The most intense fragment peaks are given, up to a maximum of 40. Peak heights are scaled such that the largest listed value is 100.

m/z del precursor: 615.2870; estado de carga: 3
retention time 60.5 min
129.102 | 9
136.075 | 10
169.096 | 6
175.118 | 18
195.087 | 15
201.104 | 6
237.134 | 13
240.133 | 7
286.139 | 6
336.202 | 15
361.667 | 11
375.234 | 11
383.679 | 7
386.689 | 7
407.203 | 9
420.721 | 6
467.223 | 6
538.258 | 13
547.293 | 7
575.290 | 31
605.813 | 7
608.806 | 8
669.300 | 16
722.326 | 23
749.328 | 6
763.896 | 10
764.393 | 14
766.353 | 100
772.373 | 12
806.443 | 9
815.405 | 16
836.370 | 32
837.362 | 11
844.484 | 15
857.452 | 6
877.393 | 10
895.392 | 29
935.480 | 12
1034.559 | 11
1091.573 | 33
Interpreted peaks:
  136.08 Imm-Y
  169.10 PA internal
  175.12 y1
  361.67 b6(2+)
  383.68 y6(2+)
  407.20 b3
  467.22 y3
  538.26 y4
  547.29 a5
  575.29 b5
  669.30 y5
  722.33 b6
  749.33 y6-NH3
  766.35 y6
  772.37 b7-CH4SO
  836.37 b7
  895.39 y7
Interpretation: SRYPAM(+15.99)NIEPMAYER, probability 0.99
Mods: oxidation on M6; Formula: C79H122N22O25S2; Share of listed intensity explained: 57%; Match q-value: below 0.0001; Order not fixed by the main ion series: S1-Y3, P4-A5, Y13-E14

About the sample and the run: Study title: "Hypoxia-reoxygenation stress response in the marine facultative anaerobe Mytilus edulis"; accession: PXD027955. The sample was sourced from Mytilus edulis. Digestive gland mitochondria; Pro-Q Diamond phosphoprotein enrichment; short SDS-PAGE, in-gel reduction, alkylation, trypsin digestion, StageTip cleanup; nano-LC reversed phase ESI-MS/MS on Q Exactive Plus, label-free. Experimental condition: material: digestive gland mitochondria; extract: phosphoprotein enrichment; treatment: hypoxia-reoxygenation (10 min anoxia, 15 min reoxygenation). Digested with trypsin.